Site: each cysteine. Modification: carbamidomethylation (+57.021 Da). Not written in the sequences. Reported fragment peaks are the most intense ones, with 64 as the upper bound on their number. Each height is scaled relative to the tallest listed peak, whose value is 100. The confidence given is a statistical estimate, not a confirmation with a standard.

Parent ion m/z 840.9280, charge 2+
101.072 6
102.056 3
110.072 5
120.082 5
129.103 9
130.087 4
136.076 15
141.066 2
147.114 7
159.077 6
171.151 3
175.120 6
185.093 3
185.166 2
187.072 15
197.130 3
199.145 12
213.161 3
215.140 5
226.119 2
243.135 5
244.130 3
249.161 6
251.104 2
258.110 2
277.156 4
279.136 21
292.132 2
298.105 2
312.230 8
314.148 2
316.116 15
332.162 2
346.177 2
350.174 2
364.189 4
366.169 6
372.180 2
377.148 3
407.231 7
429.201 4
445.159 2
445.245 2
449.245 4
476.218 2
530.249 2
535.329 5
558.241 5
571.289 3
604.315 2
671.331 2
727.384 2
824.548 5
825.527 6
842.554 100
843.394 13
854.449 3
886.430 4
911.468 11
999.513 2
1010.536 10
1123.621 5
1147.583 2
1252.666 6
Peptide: GEEIEIVGGFDKPYK (very likely, 90%)
Modified residues: none
Intensity explained: 35%
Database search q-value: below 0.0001
Protein match: Elongation factor Tu (TUF1, Q5ABC3)
Taxon: Candida albicans
Measured neutral mass: 1679.841 Da
Fragment annotation: 102.056 = immonium E, 120.082 = immonium F, 129.103 = y1-H2O, 130.087 = y1-NH3, 136.076 = immonium Y, 147.114 = y1, 159.077 = a2, 187.072 = b2, 298.105 = b3-H2O, 316.116 = b3, 372.180 = int EEI, 377.148 = int GGFD, 407.231 = y3, 429.201 = b4, 530.249 = a5, 535.329 = y4, 558.241 = b5, 671.331 = b6, 854.449 = y7, 911.468 = y8, 1010.536 = y9, 1123.621 = y10, 1252.666 = y11

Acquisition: Organism: Candida albicans. Isolated mitochondria; filter-aided sample preparation with trypsin digestion on 30 kDa spin filters; LC-MS/MS on an LTQ Orbitrap Elite. Conditions of this sample: material: isolated mitochondria; extract: FASP trypsin digest. Protease for the digest: trypsin. Which instrument and fragmentation? LTQ Orbitrap Elite and HCD.